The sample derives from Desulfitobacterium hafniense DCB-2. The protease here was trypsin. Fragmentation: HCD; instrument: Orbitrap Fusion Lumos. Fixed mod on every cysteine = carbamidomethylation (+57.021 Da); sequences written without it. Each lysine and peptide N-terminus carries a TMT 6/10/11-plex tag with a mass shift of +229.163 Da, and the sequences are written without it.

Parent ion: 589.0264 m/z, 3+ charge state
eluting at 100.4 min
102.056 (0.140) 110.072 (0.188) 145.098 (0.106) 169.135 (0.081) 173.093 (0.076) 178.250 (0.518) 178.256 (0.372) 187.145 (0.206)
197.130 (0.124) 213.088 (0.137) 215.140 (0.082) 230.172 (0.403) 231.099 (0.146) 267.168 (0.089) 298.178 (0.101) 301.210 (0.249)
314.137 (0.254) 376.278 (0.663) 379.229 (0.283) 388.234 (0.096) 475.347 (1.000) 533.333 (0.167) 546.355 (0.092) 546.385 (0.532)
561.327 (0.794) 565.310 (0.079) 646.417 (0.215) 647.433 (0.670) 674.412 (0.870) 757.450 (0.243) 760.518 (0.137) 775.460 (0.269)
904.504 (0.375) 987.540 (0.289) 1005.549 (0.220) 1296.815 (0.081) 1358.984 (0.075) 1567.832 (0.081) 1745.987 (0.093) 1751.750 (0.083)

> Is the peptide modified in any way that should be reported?
No.

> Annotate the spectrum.
y1	376.278
y2	475.347
y3	546.385
y4	647.433
y5	760.518
b1	301.210
b3	561.327
b4	674.412
b5	775.460
b6	904.504
b7	1005.549
b5-H2O	757.450
b7-H2O	987.540
a3	533.333
a4	646.417
TA-CO internal	145.098
TA internal	173.093
IT-CO internal	187.145
IT-H2O internal	197.130
TE-H2O internal	213.088
IT internal	215.140
TE internal	231.099
imm(E)	102.056
intact tag	230.172

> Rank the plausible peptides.
APYITETLTAVK (secure)

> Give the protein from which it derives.
NADH-quinone oxidoreductase subunit C (nuoC, B8FRK5), residues 35 to 46.

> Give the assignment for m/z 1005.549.
The signal at m/z 1005.549 is annotated b7: the first 7 residues (APYITET), charge 1+.